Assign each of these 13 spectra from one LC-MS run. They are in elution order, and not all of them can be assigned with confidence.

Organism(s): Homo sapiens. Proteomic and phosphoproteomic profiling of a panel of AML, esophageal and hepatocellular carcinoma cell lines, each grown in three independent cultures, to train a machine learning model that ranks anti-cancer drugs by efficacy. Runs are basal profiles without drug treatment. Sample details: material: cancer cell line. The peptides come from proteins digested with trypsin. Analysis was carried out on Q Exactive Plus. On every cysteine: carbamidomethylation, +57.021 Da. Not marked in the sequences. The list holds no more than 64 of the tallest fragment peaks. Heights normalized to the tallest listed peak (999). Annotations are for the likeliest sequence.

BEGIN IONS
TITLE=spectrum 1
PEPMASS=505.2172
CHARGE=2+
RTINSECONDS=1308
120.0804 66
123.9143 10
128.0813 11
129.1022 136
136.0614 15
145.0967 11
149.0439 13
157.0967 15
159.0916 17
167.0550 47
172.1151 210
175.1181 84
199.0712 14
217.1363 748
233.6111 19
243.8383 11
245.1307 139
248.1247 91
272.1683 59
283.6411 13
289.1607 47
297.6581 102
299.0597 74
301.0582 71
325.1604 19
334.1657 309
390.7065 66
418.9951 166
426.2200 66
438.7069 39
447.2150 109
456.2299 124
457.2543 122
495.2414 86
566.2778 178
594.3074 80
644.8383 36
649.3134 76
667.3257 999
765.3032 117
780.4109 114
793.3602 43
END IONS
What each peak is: 175.1181 -> y1, 289.1607 -> y2, 426.2200 -> y3, 765.3032 -> y6, 245.1307 -> b2, 495.2414 -> y4-H3PO4, 248.1247 -> y4-H3PO4^2, 566.2778 -> y5-H3PO4, 283.6411 -> y5-H3PO4^2, 667.3257 -> y6-H3PO4, 334.1657 -> y6-H3PO4^2, 780.4109 -> y7-H3PO4, 390.7065 -> y7-H3PO4^2, 217.1363 -> a2, 456.2299 -> precursor-H3PO4^2
Proposed sequence: MITAS(+79.97)HNR (prob. 99%)
Modifications: phosphorylation on S5; Calculated monoisotopic mass: 1008.4212 Da; Matched intensity: 67%; Order taken from the database: M1-I2, T3-S5

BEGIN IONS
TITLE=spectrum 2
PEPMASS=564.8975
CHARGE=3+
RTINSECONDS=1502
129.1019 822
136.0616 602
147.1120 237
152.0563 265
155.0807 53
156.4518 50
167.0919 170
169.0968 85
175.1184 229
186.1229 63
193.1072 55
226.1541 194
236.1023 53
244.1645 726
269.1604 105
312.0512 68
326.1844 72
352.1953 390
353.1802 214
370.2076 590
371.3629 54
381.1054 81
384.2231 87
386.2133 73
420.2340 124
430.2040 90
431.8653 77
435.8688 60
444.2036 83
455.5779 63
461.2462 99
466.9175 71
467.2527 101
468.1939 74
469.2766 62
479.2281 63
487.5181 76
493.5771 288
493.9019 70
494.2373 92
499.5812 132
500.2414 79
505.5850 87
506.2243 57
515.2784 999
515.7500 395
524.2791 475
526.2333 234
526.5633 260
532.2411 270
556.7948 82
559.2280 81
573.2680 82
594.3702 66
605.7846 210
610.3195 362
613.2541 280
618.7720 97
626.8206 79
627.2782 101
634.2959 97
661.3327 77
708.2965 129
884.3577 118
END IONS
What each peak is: 147.1120 -> y1, 244.1645 -> y2, 708.2965 -> y6, 613.2541 -> y10^2, 186.1229 -> b2, 129.1019 -> y1-H2O, 226.1541 -> y2-H2O, 384.2231 -> y4-H3PO4, 610.3195 -> y6-H3PO4, 169.0968 -> b2-NH3, 269.1604 -> b3-H2O, 370.2076 -> b4-H3PO4, 467.2527 -> b5-H3PO4, 444.2036 -> b8-H3PO4^2, 532.2411 -> precursor-H3PO4^3, 559.2280 -> precursor-NH3^3
Proposed sequence: KGTT(+79.97)PPRS(+79.97)PEAS(+79.97)PK (prob. 50%); alternatively KGT(+79.97)TPPRS(+79.97)PEAS(+79.97)PK (prob. 45%)

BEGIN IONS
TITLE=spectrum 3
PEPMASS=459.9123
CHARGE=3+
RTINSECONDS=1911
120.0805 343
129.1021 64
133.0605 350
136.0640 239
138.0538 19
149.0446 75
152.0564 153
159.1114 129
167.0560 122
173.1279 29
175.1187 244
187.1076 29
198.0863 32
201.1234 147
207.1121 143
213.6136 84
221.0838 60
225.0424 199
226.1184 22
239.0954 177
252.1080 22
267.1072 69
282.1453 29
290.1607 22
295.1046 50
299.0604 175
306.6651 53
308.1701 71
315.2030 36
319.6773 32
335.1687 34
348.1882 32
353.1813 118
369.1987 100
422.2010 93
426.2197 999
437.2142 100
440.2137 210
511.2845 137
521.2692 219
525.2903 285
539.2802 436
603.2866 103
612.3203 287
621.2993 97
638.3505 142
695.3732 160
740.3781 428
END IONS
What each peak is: 175.1187 -> y1, 369.1987 -> y3, 426.2197 -> y4, 213.6136 -> y4^2, 525.2903 -> y5, 612.3203 -> y6, 306.6651 -> y6^2, 740.3781 -> y8, 282.1453 -> b3, 353.1813 -> b4, 440.2137 -> b5, 539.2802 -> b6, 638.3505 -> b7, 695.3732 -> b8, 335.1687 -> b4-H2O, 422.2010 -> b5-H2O, 521.2692 -> b6-H2O, 511.2845 -> a6, 159.1114 -> int(SV-CO), 187.1076 -> int(SV), 252.1080 -> int(GGH)
Proposed sequence: PPSASVVGASVGGHR (prob. 99%)
Modifications: none; Calculated monoisotopic mass: 1376.7161 Da; Matched intensity: 59%; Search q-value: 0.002; Order taken from the database: P1-S3, G13-H14

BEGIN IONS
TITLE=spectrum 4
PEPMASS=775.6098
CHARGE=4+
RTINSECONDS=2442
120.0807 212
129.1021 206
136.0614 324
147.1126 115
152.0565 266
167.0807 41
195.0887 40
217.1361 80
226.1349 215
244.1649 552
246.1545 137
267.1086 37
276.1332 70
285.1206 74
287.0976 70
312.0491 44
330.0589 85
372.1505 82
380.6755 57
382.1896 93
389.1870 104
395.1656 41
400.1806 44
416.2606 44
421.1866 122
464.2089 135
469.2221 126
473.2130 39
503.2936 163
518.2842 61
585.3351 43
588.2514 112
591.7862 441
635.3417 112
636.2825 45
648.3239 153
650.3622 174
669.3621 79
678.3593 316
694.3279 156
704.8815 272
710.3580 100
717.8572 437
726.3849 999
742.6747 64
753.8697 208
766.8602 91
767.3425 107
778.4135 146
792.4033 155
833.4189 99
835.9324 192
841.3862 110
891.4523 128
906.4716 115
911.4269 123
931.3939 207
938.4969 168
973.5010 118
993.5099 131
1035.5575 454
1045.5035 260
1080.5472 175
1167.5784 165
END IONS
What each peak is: 147.1126 -> y1, 244.1649 -> y2, 585.3351 -> y5, 938.4969 -> y8, 1035.5575 -> y9, 518.2842 -> y9^2, 382.1896 -> b3, 469.2221 -> b4, 694.3279 -> b6, 421.1866 -> b7^2, 129.1021 -> y1-H2O, 835.9324 -> y15-H3PO4^2, 973.5010 -> y17-H3PO4^2, 217.1361 -> a2, 120.0807 -> imm(F)
Proposed sequence: MIHSPQM(+15.99)SQFQSLTHQS(+79.97)PPQQNVQPK (prob. 70%); alternatively MIHSPQM(+15.99)SQFQS(+79.97)LTHQSPPQQNVQPK (prob. 10%); alternatively MIHSPQM(+15.99)SQFQSLT(+79.97)HQSPPQQNVQPK (prob. 10%)

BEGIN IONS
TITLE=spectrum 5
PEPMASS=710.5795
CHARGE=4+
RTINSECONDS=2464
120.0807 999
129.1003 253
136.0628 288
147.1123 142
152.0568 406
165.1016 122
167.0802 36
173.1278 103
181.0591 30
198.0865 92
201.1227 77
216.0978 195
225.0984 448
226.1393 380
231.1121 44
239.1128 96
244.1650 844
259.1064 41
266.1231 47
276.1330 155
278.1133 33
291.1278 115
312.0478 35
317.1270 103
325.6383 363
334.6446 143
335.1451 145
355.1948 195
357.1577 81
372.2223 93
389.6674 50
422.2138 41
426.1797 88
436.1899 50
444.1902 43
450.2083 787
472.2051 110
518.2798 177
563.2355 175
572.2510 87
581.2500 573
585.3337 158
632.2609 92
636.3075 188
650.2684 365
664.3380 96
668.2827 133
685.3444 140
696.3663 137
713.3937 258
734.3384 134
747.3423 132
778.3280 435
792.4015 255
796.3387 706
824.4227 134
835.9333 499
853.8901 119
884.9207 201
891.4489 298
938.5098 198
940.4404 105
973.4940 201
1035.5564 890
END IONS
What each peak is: 147.1123 -> y1, 244.1650 -> y2, 372.2223 -> y3, 585.3337 -> y5, 713.3937 -> y6, 938.5098 -> y8, 1035.5564 -> y9, 518.2798 -> y9^2, 734.3384 -> y12^2, 884.9207 -> y15^2, 225.0984 -> b2, 450.2083 -> b4, 581.2500 -> b5, 291.1278 -> b5^2, 668.2827 -> b6, 334.6446 -> b6^2, 796.3387 -> b7, 472.2051 -> b8^2, 129.1003 -> y1-H2O, 355.1948 -> y3-NH3, 696.3663 -> y6-NH3, 824.4227 -> y7-NH3, 685.3444 -> y12-H3PO4^2, 835.9333 -> y15-H3PO4^2, 940.4404 -> y16-NH3^2, 973.4940 -> y17-H3PO4^2, 563.2355 -> b5-H2O, 650.2684 -> b6-H2O, 325.6383 -> b6-H2O^2, 778.3280 -> b7-H2O, 389.6674 -> b7-H2O^2, 853.8901 -> b15-H3PO4^2, 422.2138 -> a4, 173.1278 -> int(SL-CO), 198.0865 -> int(SQ-H2O), 201.1227 -> int(SL), 216.0978 -> int(SQ), 239.1128 -> int(TH), 266.1231 -> int(HQ), 276.1330 -> int(QF), 357.1577 -> int(PQM), 444.1902 -> int(SPQM), 572.2510 -> int(PQMSQ), 664.3380 -> int(PPQQNV), 120.0807 -> imm(F)
Proposed sequence: HSPQMSQFQSLTHQS(+79.97)PPQQNVQPK (prob. 98%)
Modifications: phosphorylation on S15; Calculated monoisotopic mass: 2838.2909 Da; Matched intensity: 80%; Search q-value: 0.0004; Order taken from the database: H1-S2, P3-Q4, S10-T12, H13-S15, P17-Q18, N20-V21

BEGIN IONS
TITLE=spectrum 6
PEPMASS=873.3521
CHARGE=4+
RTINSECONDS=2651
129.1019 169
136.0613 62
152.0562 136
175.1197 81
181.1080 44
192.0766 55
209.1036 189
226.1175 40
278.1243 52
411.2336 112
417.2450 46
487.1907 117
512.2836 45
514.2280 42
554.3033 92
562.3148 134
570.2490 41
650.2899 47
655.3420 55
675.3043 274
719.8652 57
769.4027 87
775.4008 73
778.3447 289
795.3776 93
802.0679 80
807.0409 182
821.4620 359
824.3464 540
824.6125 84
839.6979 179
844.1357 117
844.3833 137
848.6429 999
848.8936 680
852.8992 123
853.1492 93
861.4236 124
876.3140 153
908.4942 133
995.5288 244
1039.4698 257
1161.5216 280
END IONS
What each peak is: 175.1197 -> y1, 417.2450 -> y3, 554.3033 -> y4, 821.4620 -> y7, 411.2336 -> y7^2, 908.4942 -> y8, 995.5288 -> y9, 562.3148 -> y10^2, 655.3420 -> y12^2, 719.8652 -> y13^2, 769.4027 -> y14^2, 852.8992 -> y15^2, 209.1036 -> b2, 876.3140 -> b7, 487.1907 -> b8^2, 844.3833 -> y15-NH3^2, 861.4236 -> y16-H3PO4^2, 278.1243 -> b3-H3PO4, 650.2899 -> b6-H3PO4, 778.3447 -> b7-H3PO4, 181.1080 -> a2, 514.2280 -> int(PPFGD)
Proposed sequence: AHS(+79.97)EKDQPPFGDS(+79.97)DDS(+79.97)VEADKSSPGIHLER (prob. 95%)
Modifications: phosphorylation on S3, phosphorylation on S13 and phosphorylation on S16; Calculated monoisotopic mass: 3489.3800 Da; Matched intensity: 38%; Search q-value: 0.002; Order taken from the database: A1-H2, S3-Q7, P9-D15, A19-D20, P24-I26, L28-E29

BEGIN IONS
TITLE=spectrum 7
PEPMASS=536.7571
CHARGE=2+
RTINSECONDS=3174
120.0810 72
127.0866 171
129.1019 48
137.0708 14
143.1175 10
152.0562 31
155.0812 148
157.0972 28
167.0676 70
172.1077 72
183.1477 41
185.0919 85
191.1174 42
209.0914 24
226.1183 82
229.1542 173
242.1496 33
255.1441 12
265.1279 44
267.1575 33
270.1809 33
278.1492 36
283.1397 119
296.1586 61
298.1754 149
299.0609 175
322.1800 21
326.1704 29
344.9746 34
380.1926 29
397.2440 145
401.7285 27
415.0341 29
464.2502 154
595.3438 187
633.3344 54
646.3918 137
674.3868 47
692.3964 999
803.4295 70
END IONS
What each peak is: 229.1542 -> y2, 155.0812 -> b2, 283.1397 -> b3, 380.1926 -> b4, 298.1754 -> y3-H3PO4, 397.2440 -> y4-H3PO4, 595.3438 -> y6-H3PO4, 692.3964 -> y7-H3PO4, 137.0708 -> b2-H2O, 265.1279 -> b3-H2O, 127.0866 -> a2, 255.1441 -> a3, 226.1183 -> int(PQ), 278.1492 -> int(PPT-H2O), 296.1586 -> int(PPT)
Proposed sequence: GPQPPTVS(+79.97)PI (prob. 55%); alternatively another sequence or form (prob. 45%)

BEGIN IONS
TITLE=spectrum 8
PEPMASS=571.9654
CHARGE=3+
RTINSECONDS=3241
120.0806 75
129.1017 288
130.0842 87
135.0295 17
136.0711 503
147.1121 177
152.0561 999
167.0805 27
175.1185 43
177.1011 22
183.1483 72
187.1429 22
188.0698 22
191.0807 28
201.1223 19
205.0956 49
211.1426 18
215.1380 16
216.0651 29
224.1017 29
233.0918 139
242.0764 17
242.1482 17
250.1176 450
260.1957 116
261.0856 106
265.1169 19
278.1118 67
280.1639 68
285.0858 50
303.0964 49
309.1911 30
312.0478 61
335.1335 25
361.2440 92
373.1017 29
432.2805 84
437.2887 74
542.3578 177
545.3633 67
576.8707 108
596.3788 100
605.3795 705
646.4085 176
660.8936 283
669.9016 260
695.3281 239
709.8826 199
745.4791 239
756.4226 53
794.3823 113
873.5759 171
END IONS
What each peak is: 147.1121 -> y1, 260.1957 -> y2, 361.2440 -> y3, 432.2805 -> y4, 545.3633 -> y5, 646.4085 -> y6, 745.4791 -> y7, 873.5759 -> y8, 437.2887 -> y8^2, 542.3578 -> y10^2, 278.1118 -> b2, 129.1017 -> y1-H2O, 130.0842 -> y1-NH3, 576.8707 -> y11-H3PO4^2, 605.3795 -> y12-H3PO4^2, 669.9016 -> y13-H3PO4^2, 709.8826 -> y13-H2O^2, 261.0856 -> b2-NH3, 250.1176 -> a2, 183.1483 -> int(PI-CO), 187.1429 -> int(TL-CO), 201.1223 -> int(VT), 211.1426 -> int(PI), 215.1380 -> int(TL)
Proposed sequence: NYEGS(+79.97)PIKVTLATLK (prob. 99%)
Modifications: phosphorylation on S5; Calculated monoisotopic mass: 1712.8750 Da; Matched intensity: 55%; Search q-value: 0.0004; Order taken from the database: N1-Y2, E3-S5, P6-I7

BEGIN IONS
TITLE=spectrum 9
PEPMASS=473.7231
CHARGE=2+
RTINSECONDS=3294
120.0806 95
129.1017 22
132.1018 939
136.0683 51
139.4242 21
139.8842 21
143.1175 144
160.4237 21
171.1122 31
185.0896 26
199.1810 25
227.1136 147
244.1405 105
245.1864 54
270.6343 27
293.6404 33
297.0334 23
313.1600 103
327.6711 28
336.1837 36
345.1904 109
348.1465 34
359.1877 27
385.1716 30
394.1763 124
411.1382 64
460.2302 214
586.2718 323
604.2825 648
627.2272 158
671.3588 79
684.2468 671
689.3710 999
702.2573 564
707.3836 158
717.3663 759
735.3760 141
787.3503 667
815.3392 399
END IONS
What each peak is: 132.1018 -> y1, 245.1864 -> y2, 244.1405 -> b2, 411.1382 -> b3, 702.2573 -> b6, 815.3392 -> b7, 227.1136 -> b2-NH3, 313.1600 -> b3-H3PO4, 460.2302 -> b4-H3PO4, 627.2272 -> b5-H2O, 604.2825 -> b6-H3PO4, 684.2468 -> b6-H2O, 717.3663 -> b7-H3PO4, 359.1877 -> b7-H3PO4^2, 787.3503 -> a7, 143.1175 -> int(GL-CO), 171.1122 -> int(GL), 120.0806 -> imm(F)
Proposed sequence: SRS(+79.97)FSGLI (prob. 98%)
Modifications: phosphorylation on S3; Calculated monoisotopic mass: 945.4321 Da; Matched intensity: 71%; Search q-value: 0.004; Order taken from the database: S1-R2, F4-G6

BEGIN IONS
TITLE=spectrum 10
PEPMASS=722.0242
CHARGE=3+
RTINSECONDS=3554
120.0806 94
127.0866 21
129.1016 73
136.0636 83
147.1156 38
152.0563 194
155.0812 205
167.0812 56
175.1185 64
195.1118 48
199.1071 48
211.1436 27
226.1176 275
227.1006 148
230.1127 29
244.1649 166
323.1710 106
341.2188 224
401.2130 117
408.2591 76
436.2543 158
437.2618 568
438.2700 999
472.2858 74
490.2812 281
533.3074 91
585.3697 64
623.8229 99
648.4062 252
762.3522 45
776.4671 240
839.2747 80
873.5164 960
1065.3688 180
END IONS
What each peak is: 244.1649 -> y2, 341.2188 -> y3, 438.2700 -> y4, 648.4062 -> y6, 776.4671 -> y8, 873.5164 -> y9, 437.2618 -> y9^2, 230.1127 -> b3, 839.2747 -> b8, 1065.3688 -> b10, 129.1016 -> y1-H2O, 155.0812 -> b2-H2O, 195.1118 -> int(PP), 199.1071 -> int(PE-CO), 211.1436 -> int(LP), 226.1176 -> int(PGA), 227.1006 -> int(PE), 323.1710 -> int(PGAP), 436.2543 -> int(PGAPL), 533.3074 -> int(PGAPLP)
Proposed sequence: ATGDTS(+79.97)PEPELLPGAPLPPPK (prob. 75%); alternatively AT(+79.97)GDTSPEPELLPGAPLPPPK (prob. 10%); alternatively ATGDT(+79.97)SPEPELLPGAPLPPPK (prob. 10%)

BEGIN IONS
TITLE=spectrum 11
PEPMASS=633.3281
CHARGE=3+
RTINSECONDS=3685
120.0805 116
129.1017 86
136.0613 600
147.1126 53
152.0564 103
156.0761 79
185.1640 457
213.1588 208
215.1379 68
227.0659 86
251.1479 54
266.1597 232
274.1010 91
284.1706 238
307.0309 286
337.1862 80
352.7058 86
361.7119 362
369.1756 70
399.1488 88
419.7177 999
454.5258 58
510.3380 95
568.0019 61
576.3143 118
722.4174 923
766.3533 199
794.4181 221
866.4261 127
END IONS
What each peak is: 147.1126 -> y1, 284.1706 -> y2, 510.3380 -> y4, 722.4174 -> y6, 361.7119 -> y6^2, 213.1588 -> b2, 129.1017 -> y1-H2O, 266.1597 -> y2-H2O, 352.7058 -> y6-H2O^2, 794.4181 -> y15-H3PO4^2, 185.1640 -> a2, 251.1479 -> int(IH), 399.1488 -> int(PN(+0.98)GE), 576.3143 -> int(PDLIH)
Proposed sequence: VLPN(+0.98)GEVS(+79.97)LSVPDLIHK (prob. 80%); alternatively another sequence or form (prob. 20%)

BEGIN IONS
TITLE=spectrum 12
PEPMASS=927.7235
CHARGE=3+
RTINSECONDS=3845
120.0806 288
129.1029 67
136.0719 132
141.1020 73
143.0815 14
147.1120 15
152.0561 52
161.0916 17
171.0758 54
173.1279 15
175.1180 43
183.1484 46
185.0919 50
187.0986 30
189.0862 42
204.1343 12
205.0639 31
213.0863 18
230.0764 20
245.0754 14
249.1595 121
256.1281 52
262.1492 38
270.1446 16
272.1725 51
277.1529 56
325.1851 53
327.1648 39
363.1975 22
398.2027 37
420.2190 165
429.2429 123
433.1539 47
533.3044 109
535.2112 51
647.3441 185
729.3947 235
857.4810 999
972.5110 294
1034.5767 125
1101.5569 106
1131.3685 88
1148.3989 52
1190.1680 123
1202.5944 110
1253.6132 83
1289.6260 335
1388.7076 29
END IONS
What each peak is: 175.1180 -> y1, 262.1492 -> y2, 363.1975 -> y3, 420.2190 -> y4, 533.3044 -> y5, 647.3441 -> y6, 857.4810 -> y8, 429.2429 -> y8^2, 972.5110 -> y9, 1101.5569 -> y10, 1202.5944 -> y11, 1289.6260 -> y12, 1388.7076 -> y13, 277.1529 -> b2, 1148.3989 -> b10-H3PO4, 249.1595 -> a2, 161.0916 -> int(ST-CO), 171.0758 -> int(ST-H2O), 185.0919 -> int(DP-CO), 189.0862 -> int(ST), 213.0863 -> int(DP), 230.0764 -> int(ND), 245.0754 -> int(ED), 325.1851 -> int(PLN), 433.1539 -> int(STED), 120.0806 -> imm(F)
Proposed sequence: LYNDDS(+79.97)DNDNFVSTEDPLNLGTSR (prob. 98%)
Modifications: phosphorylation on S6; Calculated monoisotopic mass: 2780.1450 Da; Matched intensity: 71%; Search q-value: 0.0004; Order taken from the database: L1-Y2, N3-F11, P17-L18

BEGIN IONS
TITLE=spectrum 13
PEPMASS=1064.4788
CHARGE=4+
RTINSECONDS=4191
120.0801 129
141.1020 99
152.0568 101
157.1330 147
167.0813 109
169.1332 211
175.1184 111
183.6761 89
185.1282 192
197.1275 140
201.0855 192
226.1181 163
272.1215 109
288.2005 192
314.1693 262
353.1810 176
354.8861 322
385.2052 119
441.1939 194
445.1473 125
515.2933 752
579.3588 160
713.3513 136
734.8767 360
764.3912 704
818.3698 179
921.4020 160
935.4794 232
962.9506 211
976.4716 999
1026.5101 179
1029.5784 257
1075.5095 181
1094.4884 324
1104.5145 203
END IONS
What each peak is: 175.1184 -> y1, 288.2005 -> y2, 764.3912 -> y6, 976.4716 -> y8, 185.1282 -> b2, 314.1693 -> b3, 385.2052 -> b4, 935.4794 -> b10, 734.8767 -> y13-H3PO4^2, 818.3698 -> y14-H3PO4^2, 962.9506 -> y17-H3PO4^2, 157.1330 -> a2, 169.1332 -> int(PV-CO), 197.1275 -> int(PV), 201.0855 -> int(AE), 226.1181 -> int(PQ), 272.1215 -> int(AEA), 353.1810 -> int(APSP), 441.1939 -> int(PVED), 120.0801 -> imm(F)
Proposed sequence: LAEAPSPAPTPS(+79.97)PTPVEDLGPQTSTS(+79.97)PGRLS(+79.97)PDFAEELR (prob. 35%); alternatively LAEAPSPAPTPSPT(+79.97)PVEDLGPQTSTS(+79.97)PGRLS(+79.97)PDFAEELR (prob. 20%); alternatively LAEAPS(+79.97)PAPTPSPTPVEDLGPQTSTS(+79.97)PGRLS(+79.97)PDFAEELR (prob. 15%); alternatively LAEAPSPAPT(+79.97)PSPTPVEDLGPQTSTS(+79.97)PGRLS(+79.97)PDFAEELR (prob. 5%); alternatively another sequence or form (prob. 25%)